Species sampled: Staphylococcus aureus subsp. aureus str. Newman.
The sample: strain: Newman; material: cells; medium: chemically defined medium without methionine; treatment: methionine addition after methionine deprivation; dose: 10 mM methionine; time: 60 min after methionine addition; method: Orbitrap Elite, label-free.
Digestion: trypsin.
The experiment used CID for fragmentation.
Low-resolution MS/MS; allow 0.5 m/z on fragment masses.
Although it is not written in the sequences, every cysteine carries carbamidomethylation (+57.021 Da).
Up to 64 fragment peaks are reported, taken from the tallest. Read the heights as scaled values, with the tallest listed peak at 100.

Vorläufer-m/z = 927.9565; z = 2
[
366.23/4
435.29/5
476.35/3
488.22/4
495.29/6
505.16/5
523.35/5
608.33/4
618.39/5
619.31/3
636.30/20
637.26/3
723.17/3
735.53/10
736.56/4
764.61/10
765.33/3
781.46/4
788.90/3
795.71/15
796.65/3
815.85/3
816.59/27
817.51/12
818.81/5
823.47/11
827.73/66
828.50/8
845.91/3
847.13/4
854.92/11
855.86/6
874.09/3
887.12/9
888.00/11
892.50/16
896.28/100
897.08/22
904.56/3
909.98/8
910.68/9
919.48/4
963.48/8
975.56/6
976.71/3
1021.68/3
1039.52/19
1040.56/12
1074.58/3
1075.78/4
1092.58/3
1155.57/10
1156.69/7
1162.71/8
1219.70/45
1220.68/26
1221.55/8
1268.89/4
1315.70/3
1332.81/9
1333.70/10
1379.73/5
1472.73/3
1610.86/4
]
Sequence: SNPSHIGAQM[Oxidation]PGSVTEVK [0.99]
Monoisotopic mass: 1853.8942 Da
Precursor mass error: +2.3 ppm
Share of listed intensity explained: 52%
Bond coverage: 10 of 17
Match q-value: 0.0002
Protein: Pyruvate carboxylase (pycA, A0A0H3JRU9)
Location: 1075-1092
Protein's organism: Staphylococcus aureus
Peak assignments: y16^2+ = 827.73; y12 = 1219.70; y8 = 816.59; y12 M+1 = 1220.68; b6 = 636.30; b10 = 1039.52; b9 = 892.50; b10 M+1 = 1040.56; y8 M+1 = 817.51; b17^2+ = 854.92; y14^2+ = 735.53; b8 = 764.61; y13 = 1332.81; y9 = 963.48; y11 = 1162.71; a5 = 495.29; b6-H2O = 618.39; b5 = 523.35; b14 = 1379.73; b5-H2O = 505.16; a6 = 608.33; y4 = 476.35; y10-NH3 = 1074.58; b6 M+1 = 637.26; b10-H2O = 1021.68; y13-NH3 = 1315.70